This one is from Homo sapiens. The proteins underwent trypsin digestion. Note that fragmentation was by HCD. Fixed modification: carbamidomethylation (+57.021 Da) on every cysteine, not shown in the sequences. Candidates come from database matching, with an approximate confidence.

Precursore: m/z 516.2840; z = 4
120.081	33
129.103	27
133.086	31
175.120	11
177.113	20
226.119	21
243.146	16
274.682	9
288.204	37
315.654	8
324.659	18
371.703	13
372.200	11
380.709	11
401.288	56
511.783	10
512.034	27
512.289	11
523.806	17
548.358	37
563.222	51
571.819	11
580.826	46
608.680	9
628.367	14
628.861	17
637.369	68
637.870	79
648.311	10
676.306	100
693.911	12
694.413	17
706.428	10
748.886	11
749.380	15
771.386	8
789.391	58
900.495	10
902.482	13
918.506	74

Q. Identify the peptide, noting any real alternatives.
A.
#1 [-17.0265]-QQAHDLLINKPDGTFLLR (99%)

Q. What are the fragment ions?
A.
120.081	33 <immonium F>
129.103	27 <?>
133.086	31 <?>
175.120	11 <y1>
177.113	20 <?>
226.119	21 <?>
243.146	16 <int(NK)>
274.682	9 <y4²⁺>
288.204	37 <y2>
315.654	8 <?>
324.659	18 <?>
371.703	13 <?>
372.200	11 <?>
380.709	11 <?>
401.288	56 <y3>
511.783	10 <precursor-H2O⁴⁺>
512.034	27 <?>
512.289	11 <?>
523.806	17 <y9²⁺>
548.358	37 <y4>
563.222	51 <b5>
571.819	11 <y10-H2O²⁺>
580.826	46 <y10²⁺>
608.680	9 <?>
628.367	14 <y11-H2O²⁺>
628.861	17 <y11-NH3²⁺>
637.369	68 <y11²⁺>
637.870	79 <y11²⁺ 13C>
648.311	10 <a6>
676.306	100 <b6>
693.911	12 <y12²⁺>
694.413	17 <y12²⁺ 13C>
706.428	10 <y6>
748.886	11 <b14-H2O²⁺>
749.380	15 <?>
771.386	8 <b7-H2O>
789.391	58 <b7>
900.495	10 <y8-H2O>
902.482	13 <b8>
918.506	74 <y8>